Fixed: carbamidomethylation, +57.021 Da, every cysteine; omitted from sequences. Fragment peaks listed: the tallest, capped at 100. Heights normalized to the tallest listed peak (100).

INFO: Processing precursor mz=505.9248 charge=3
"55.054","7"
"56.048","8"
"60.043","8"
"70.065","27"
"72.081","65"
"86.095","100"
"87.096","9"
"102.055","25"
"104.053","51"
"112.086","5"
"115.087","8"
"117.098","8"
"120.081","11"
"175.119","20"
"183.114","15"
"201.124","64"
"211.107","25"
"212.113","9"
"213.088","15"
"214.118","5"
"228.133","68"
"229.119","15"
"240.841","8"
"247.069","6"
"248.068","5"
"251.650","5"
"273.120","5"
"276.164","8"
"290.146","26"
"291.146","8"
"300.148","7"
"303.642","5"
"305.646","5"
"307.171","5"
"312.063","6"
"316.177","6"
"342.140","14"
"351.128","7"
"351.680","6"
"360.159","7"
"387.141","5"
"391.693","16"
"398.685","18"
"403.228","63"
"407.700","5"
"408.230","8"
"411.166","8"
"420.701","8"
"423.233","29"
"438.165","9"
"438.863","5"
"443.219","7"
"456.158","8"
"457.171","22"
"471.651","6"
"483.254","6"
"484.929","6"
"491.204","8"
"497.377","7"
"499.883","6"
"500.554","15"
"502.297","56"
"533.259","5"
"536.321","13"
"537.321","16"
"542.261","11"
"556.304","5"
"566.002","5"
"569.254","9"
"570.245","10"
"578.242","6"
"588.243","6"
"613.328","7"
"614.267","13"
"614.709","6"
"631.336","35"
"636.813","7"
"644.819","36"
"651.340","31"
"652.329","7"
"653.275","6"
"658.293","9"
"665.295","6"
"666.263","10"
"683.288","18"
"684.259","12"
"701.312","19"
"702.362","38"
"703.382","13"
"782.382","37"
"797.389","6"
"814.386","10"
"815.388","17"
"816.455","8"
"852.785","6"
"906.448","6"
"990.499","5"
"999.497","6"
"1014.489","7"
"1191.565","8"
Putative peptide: VQPDSSSLAEVLDR
Reliability: 99%
Modified residues: none; Theoretical neutral mass: 1514.7577 Da; Error: -3.3 ppm; Bonds covered: 10 of 13; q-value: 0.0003; Species: Haloferax mediterranei; Observed mass: 1514.753 Da
Identified fragments:
ion	m/z
imm(S)	60.04
imm(P)	70.07
imm(V)	72.08
imm(L/I)	86.10
imm(E)	102.06
imm(R-NH3)	112.09
y1	175.12
int SL	201.12
b2-NH3	211.11
b2-NH3 isotope	212.11
b2	228.13
y4 2+	251.65
y2-NH3	273.12
y2	290.15
b3-H2O	307.17
y5 2+	316.18
y3	403.23
y7 2+	408.23
y4	502.30
y5-H2O	613.33
b6	614.27
y5	631.34
y12 2+	644.82
b7-H2O	683.29
b7	701.31
y6	702.36
b8	814.39
b10	1014.49
y11	1191.57
Likely also present: EVMDLFTR, charge 2, m/z 505.75; its peaks: b2 229.12, y2 276.16, b3 360.16, y3 423.23, y5 651.34, y6 782.38

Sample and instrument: The sample was prepared from Haloferax mediterranei ATCC 33500. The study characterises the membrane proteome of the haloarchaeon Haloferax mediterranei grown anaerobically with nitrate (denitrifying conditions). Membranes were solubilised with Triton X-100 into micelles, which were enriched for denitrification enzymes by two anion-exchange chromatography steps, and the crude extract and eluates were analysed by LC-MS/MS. Recorded for this sample: strain: R-4 (ATCC 33500); material: membrane fraction (detergent micelles); genotype: wild type; treatment: anaerobic with 50 mM nitrate (denitrifying); time: 6 days anaerobic incubation; medium: 20% salt water with 0.5% yeast extract; extract: Triton X-100 solubilised membrane proteins; method: reversed-phase peptide LC, positive ESI QTOF, Auto MS/MS. The digesting enzyme was trypsin. Fragmentation | CID.